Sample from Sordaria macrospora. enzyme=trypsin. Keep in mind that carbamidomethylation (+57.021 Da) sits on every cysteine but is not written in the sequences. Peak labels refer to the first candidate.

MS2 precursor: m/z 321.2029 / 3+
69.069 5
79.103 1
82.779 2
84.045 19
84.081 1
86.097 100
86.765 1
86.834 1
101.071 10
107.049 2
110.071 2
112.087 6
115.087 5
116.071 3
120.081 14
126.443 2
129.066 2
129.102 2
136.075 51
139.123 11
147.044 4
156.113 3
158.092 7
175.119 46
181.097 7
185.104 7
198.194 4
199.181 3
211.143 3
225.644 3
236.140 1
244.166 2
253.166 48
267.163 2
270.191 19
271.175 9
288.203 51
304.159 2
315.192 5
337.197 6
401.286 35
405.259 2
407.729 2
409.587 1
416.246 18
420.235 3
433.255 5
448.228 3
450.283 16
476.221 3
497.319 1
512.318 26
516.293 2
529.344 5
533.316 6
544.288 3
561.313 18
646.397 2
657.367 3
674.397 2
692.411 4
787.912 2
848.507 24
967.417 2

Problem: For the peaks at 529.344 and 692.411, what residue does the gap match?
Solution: A gap of 163.067 fits tyrosine (Y), residue mass 163.063.

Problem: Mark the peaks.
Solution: {"y1 +R": 175.12, "y2 +I": 288.20, "y3 +L": 401.29, "y4 +Q": 529.34, "y5 +Y": 692.41, "y6 +R": 848.51, "b2 +IR": 270.19, "b3 +Y": 433.26, "b4 +Q": 561.31, "b5 +L": 674.40, "y1-NH3": 158.09, "y2-NH3": 271.18, "y4-NH3": 512.32, "y6-NH3++": 416.25, "b2-NH3": 253.17, "b4-NH3": 544.29, "b5-NH3": 657.37, "a3": 405.26, "a4": 533.32, "int. RYQ": 448.23, "imm Q-NH3": 84.05, "imm L/I": 86.10, "imm Q": 101.07, "imm R-NH3": 112.09, "imm Y": 136.08}

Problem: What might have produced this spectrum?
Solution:
#1 IRYQLIR | 99%

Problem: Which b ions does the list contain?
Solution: b2, b3, b4 and b5.

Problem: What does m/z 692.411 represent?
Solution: m/z 692.411 is due to y5, that is, the last 5 residues (YQLIR), charge 1+.

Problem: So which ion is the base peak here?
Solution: m/z 86.097 is imm L/I: the immonium ion of leucine or isoleucine.